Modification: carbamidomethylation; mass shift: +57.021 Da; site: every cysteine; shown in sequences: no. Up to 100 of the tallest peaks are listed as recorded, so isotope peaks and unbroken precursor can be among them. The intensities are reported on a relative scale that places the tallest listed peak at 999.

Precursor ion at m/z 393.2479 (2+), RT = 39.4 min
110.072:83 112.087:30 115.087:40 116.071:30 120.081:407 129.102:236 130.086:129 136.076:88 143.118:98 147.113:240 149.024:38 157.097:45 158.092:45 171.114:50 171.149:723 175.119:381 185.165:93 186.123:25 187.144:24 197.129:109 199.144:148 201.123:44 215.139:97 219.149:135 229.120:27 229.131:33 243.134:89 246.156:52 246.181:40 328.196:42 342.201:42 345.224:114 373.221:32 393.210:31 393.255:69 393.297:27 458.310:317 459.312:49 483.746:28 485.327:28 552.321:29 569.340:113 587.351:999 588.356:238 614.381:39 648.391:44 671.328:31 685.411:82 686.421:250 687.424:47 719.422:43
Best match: VVEIVAR (0.99)
Mass error: +0.7 ppm
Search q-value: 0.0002
Source protein: NAD(P)-binding domain-containing protein (LOC101268541, A0A3Q7FNK6)
Location: 268-274
Species: Solanum lycopersicum
Order taken from the database: none
Annotation: 112.087: imm. R-NH3; 143.118: VA-CO internal; 158.092: y1-NH3; 171.114: VA internal; 171.149: a2; 175.119: y1; 199.144: b2; 201.123: VE-CO internal; 215.139: EI-CO internal; 229.120: VE internal; 229.131: y2-NH3; 243.134: EI internal; 246.156: y2; 328.196: y3-NH3; 342.201: VEI internal; 345.224: y3; 458.310: y4; 459.312: y4 M+1; 569.340: y5-H2O; 587.351: y5; 588.356: y5 M+1; 686.421: y6; 687.424: y6 M+1

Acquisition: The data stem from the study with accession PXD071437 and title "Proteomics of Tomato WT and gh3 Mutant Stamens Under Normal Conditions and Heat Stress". The analysed material came from Solanum lycopersicum. The sample: strain: Micro-Tom; material: stamens from 10 mm floral buds. The peptides come from proteins digested with trypsin. MS instrument: Q Exactive.